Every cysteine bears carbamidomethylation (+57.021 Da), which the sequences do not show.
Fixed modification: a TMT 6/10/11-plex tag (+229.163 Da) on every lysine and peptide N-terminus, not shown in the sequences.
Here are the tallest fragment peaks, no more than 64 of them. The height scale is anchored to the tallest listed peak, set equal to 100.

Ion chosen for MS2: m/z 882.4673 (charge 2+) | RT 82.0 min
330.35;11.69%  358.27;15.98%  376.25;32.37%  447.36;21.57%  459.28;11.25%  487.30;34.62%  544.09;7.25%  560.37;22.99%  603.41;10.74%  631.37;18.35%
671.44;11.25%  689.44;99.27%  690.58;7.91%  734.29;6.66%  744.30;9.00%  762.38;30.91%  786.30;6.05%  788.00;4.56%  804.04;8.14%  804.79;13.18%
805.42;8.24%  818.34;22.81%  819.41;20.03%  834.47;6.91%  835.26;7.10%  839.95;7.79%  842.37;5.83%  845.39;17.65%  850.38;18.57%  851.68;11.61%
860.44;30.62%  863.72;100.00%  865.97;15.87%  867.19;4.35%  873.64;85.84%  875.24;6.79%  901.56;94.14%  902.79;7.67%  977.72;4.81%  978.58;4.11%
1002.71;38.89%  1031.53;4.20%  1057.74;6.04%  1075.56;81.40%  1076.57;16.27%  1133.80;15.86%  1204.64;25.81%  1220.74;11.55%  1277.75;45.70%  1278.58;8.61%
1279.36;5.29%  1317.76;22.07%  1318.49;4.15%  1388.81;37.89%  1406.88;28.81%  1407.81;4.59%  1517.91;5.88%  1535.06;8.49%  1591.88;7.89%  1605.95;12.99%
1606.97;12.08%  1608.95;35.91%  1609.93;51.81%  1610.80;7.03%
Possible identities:
1. QEGSMTPDELAK | 99%
Calculated mass: 1762.9177 Da | Error: +1.3 ppm | Bond coverage: 11 of 11 | Source protein: Small-subunit processome (PAPYR_8964, A0ABQ8UCZ9) | Organism: Paratrimastix pyriformis
Peak assignments: 376.25 -> y1; 447.36 -> y2; 560.37 -> y3; 689.44 -> y4; 804.79 -> y5; 901.56 -> y6; 1002.71 -> y7; 1133.80 -> y8; 1220.74 -> y9; 1277.75 -> y10; 1406.88 -> y11; 358.27 -> b1; 487.30 -> b2; 631.37 -> b4; 762.38 -> b5; 1075.56 -> b8; 1204.64 -> b9; 1317.76 -> b10; 1388.81 -> b11; 671.44 -> y4-18; 744.30 -> b5-18; 845.39 -> b6-18; 330.35 -> a1; 459.28 -> a2; 603.41 -> a4; 734.29 -> a5; 873.64 -> p-18(2+); 690.58 -> y4 M+1; 1076.57 -> b8 M+1; 1278.58 -> y10 M+1; 1407.81 -> y11 M+1

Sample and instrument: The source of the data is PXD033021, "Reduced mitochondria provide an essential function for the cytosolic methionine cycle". The biological material was derived from Paratrimastix pyriformis. Experimental condition: material: cells; tmt channels: differential centrifugation subcellular fractions (LOPIT). For digestion, trypsin was used. Fragment spectra were generated by CID and measured on Orbitrap Fusion. Fragment m/z values are accurate only to about 0.5.